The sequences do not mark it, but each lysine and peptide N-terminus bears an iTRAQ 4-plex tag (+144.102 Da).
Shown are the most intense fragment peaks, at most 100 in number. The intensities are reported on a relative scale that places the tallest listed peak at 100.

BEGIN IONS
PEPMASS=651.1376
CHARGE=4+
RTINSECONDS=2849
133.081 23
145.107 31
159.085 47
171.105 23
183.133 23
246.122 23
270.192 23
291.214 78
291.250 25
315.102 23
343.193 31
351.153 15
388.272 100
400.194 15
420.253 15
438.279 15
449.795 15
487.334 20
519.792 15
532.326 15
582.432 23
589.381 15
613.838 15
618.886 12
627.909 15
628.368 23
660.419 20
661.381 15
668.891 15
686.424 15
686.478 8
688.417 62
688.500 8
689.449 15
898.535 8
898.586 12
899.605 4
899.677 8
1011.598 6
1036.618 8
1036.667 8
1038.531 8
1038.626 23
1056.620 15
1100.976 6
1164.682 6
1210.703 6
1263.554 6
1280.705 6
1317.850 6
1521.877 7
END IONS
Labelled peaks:
ion	m/z
whole tag	145.107
y1	291.214
y2	388.272
b6 2+	449.795
y3	487.334
b2	532.326
a4	660.419
b11-NH3 2+	668.891
b4	688.417
b6	898.535
b8-H2O	1038.626
b8	1056.620
b13-H2O	1521.877
Likeliest peptide: KDGVPIGTPTVVSWLYLVPK
Conf.: 0.90
PTMs: only the fixed ones; Theoretical neutral mass: 2600.5307 Da; Matched intensity: 42%; Source protein: Glycoside hydrolase, family 1 (COLO4_04747, A0A1R3KSW2); Location: 269-288; Taxon: Corchorus olitorius; Measured neutral mass: 2600.521 Da

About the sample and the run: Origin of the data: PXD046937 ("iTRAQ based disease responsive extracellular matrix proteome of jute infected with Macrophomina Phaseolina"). The origin of the sample is Corchorus olitorius. Digestion protease: trypsin. Mass spectrometer used: TripleTOF 6600.